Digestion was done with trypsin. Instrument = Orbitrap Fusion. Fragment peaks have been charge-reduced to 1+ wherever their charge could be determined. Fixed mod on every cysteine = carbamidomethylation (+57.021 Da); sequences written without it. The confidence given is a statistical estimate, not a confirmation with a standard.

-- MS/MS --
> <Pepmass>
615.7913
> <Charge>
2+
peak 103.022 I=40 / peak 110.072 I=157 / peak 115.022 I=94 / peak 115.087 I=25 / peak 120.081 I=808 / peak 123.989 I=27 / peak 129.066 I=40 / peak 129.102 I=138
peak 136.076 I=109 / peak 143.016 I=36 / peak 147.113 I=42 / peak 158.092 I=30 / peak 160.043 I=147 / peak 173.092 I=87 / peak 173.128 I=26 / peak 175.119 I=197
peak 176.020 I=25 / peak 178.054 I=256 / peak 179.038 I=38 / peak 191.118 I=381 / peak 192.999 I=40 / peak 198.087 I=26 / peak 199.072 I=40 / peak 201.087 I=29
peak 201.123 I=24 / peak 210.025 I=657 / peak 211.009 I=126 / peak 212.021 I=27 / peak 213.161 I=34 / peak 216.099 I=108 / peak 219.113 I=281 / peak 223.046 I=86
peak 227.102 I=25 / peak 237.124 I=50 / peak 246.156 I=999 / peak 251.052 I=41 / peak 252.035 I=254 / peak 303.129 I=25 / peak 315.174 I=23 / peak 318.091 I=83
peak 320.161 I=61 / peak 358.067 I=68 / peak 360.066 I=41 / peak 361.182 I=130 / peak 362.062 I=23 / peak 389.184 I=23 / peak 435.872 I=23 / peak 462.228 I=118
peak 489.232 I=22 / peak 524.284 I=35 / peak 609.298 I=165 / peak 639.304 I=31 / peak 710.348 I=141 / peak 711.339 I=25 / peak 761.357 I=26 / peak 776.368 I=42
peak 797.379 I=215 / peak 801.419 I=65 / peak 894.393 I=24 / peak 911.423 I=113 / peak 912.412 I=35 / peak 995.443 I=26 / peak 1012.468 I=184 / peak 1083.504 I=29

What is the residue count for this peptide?
The peptide has 11 residues.

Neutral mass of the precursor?
1229.568 Da, i.e. (m/z − 1.00728) × 2.

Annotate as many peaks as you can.
y(1)	175.119
y(2)	246.156
y(3)	361.182
y(4)	462.228
y(5)	609.298
y(6)	710.348
y(7)	797.379
y(8)	911.423
y(9)	1012.468
y(10)	1083.504
b(2)	219.113
b(3)	320.161
y(1)-17	158.092
y(8)-17	894.393
y(9)-17	995.443
a(2)	191.118
internal-AT	173.092
internal-TN-18	198.087
internal-TN	216.099
internal-TNS	303.129
immonium F	120.081

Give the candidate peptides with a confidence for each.
1) FATNSTFTN[Deamidated]AR (prob. 0.99)

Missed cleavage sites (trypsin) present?
No missed cleavages.

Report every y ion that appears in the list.
y1, y2, y3, y4, y5, y6, y7, y8, y9 and y10.

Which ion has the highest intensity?
Ion y(2) is the peak at m/z 246.156: the last 2 residues (AR), charge 1+.

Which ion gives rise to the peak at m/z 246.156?
The peak at m/z 246.156 belongs to y(2), i.e. the last 2 residues (AR), charge 1+.